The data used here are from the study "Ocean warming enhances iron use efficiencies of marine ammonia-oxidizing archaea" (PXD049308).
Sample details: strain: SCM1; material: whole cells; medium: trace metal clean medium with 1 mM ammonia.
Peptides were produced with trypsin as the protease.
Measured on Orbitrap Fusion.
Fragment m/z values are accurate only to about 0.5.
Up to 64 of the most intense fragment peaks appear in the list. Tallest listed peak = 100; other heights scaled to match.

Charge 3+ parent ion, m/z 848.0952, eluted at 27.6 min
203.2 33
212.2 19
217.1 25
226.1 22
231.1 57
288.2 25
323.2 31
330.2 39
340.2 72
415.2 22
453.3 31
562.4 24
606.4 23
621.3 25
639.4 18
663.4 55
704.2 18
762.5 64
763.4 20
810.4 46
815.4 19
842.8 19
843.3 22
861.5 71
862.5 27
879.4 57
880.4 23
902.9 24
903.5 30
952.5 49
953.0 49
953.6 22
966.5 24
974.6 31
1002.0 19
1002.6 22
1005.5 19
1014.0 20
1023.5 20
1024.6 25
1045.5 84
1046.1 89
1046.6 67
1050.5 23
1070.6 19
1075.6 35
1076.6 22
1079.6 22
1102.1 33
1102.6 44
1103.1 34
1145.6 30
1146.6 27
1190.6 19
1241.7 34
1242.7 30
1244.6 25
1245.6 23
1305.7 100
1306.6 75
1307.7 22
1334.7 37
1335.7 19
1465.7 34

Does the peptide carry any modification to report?
Yes. Mods: oxidation on M19 and carbamidomethylation on C20.

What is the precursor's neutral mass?
2541.264 Da, which is the difference m/z − 1.00728 multiplied by 3.

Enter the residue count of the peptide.
22 amino acid residues.

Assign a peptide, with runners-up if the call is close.
* NPQISVVEIEKPELSPSVM[+15.9949]C[+57.0215]NR | 99%

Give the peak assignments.
212.2 = b2 | 323.2 = b3-NH3 | 340.2 = b3 | 453.3 = b4 | 621.3 = b6-H2O | 639.4 = b6 | 810.4 = y21^3+ | 879.4 = y7 | 880.4 = y7 M+1 | 902.9 = y15^2+ | 952.5 = y16^2+ | 966.5 = y8 | 1002.0 = y17^2+ | 1045.5 = y18^2+ | 1079.6 = y9 | 1102.1 = y19^2+ | 1190.6 = y10-H2O | 1305.7 = y11 | 1306.6 = y11 M+1 | 1334.7 = b12 | 1335.7 = b12 M+1

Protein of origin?
Small ribosomal subunit protein uS3 (rps3, A9A5I9), residues 77 to 98.

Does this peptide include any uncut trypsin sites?
No site was missed.

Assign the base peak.
m/z 1305.7 is y11: the last 11 residues (PELSPSVMCNR), charge 1+.